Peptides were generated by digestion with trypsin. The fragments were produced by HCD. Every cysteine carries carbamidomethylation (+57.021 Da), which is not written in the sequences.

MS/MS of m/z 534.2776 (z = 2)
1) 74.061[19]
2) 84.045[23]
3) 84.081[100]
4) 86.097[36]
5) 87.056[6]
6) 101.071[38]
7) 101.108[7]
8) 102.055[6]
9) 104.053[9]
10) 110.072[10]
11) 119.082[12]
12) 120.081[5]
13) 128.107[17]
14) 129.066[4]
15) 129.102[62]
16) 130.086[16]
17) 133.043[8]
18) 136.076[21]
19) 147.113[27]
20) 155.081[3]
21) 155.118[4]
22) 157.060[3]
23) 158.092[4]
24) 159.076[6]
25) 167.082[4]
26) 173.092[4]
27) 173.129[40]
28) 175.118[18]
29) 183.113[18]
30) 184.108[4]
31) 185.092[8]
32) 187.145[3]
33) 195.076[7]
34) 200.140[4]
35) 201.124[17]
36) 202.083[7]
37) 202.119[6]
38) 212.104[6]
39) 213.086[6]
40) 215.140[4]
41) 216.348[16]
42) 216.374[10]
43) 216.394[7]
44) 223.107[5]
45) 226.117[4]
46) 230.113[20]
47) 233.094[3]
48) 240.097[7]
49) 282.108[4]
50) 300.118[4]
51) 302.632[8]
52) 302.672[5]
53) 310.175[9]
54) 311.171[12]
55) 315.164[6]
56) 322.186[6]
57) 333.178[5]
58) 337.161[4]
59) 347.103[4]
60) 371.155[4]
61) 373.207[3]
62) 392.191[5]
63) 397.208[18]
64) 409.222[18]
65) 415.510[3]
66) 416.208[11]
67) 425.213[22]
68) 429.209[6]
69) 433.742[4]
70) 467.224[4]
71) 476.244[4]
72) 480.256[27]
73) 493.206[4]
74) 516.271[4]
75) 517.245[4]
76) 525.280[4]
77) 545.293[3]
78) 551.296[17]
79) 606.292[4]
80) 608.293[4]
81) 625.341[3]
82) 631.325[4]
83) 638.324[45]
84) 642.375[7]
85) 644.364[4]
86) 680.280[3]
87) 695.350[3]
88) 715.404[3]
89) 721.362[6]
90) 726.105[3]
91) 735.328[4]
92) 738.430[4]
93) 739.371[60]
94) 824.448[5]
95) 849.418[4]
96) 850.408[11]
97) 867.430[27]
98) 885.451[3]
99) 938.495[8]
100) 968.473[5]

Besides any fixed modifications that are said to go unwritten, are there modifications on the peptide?
No modifications to list.

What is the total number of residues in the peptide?
Number of residues: 10.

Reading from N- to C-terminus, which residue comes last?
The residue is arginine (R).

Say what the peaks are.
74.061 [immonium T], 84.045 [immonium Q-NH3], 101.071 [immonium Q], 120.081 [immonium F], 158.092 [y1-NH3+], 173.129 [a2+], 175.118 [y1+], 183.113 [b2-H2O+], 201.124 [b2+], 212.104 [int. SAA-H2O], 230.113 [int. SAA], 311.171 [b3-H2O+], 322.186 [y2+], 392.191 [y3-NH3+], 409.222 [y3+], 425.213 [y8-H2O++], 480.256 [y4+], 551.296 [y5+], 638.324 [y6+], 721.362 [y7-H2O+], 739.371 [y7+], 849.418 [y8-H2O+], 850.408 [y8-NH3+], 867.430 [y8+], 968.473 [y9+]

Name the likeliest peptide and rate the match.
VTQTSAASFR
Confidence in the match: confident

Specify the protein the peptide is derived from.
Nuclear protein localization protein 4 (EmuJ_001148600, A0A068YNU7), residues 593 to 602.